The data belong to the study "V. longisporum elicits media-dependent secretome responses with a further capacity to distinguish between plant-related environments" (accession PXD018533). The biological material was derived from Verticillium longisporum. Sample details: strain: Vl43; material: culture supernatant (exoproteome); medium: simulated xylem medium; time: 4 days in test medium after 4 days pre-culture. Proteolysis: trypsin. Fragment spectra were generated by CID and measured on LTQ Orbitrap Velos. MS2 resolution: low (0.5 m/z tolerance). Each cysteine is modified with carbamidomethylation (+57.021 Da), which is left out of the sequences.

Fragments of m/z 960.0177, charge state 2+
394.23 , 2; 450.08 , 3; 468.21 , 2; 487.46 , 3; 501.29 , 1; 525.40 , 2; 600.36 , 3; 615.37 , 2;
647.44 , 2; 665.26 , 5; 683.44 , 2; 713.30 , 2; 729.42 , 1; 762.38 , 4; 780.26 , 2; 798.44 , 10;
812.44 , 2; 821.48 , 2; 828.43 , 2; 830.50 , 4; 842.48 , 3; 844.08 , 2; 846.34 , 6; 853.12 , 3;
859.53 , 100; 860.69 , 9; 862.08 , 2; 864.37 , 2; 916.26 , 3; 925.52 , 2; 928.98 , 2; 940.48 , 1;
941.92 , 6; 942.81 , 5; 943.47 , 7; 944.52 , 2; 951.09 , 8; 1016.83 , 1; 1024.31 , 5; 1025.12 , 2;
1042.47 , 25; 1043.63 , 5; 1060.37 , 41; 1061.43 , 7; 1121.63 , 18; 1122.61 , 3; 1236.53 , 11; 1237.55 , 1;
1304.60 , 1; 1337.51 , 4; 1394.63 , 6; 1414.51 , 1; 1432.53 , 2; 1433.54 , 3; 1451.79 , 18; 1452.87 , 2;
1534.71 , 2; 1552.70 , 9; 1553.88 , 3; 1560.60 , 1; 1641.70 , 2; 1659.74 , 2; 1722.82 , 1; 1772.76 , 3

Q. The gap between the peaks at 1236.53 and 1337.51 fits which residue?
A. The residue matching the gap of 100.98 is threonine (T), residue mass 101.05.

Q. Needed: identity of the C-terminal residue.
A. It is lysine (K).

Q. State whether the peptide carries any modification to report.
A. Modifications to report: none.

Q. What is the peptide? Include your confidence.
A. PVGLTGGTDYVPFQQVIK (confident, 99%)

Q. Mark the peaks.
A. b5-18 at 450.08 | b5 at 468.21 | y4 at 487.46 | y5 at 615.37 | b8-18 at 665.26 | y6 at 762.38 | b9-18 at 780.26 | b9 at 798.44 | y7-17 at 842.48 | y7 at 859.53 | y7+i at 860.69 | b10-18 at 943.47 | b10-18+i at 944.52 | precursor-18(2+) at 951.09 | b11-18 at 1042.47 | b11-18+i at 1043.63 | b11 at 1060.37 | b11+i at 1061.43 | y9 at 1121.63 | y9+i at 1122.61 | y10 at 1236.53 | y10+i at 1237.55 | b13 at 1304.60 | y11 at 1337.51 | y12 at 1394.63 | b14 at 1432.53 | y13-18 at 1433.54 | y13 at 1451.79 | y13+i at 1452.87 | y14 at 1552.70 | y14+i at 1553.88 | b15 at 1560.60 | b16-18 at 1641.70 | b16 at 1659.74 | b17 at 1772.76

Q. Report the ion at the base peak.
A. For m/z 859.53, the assignment is y7: the last 7 residues (PFQQVIK), charge 1+.

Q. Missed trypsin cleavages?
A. None were missed.

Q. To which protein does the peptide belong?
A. Peptide hydrolase (BN1708_009560, A0A0G4KJD5), residues 1279 to 1296; it is shared, with other genes numbering 2.

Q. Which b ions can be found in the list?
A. b5, b9, b11, b13, b14, b15, b16 and b17.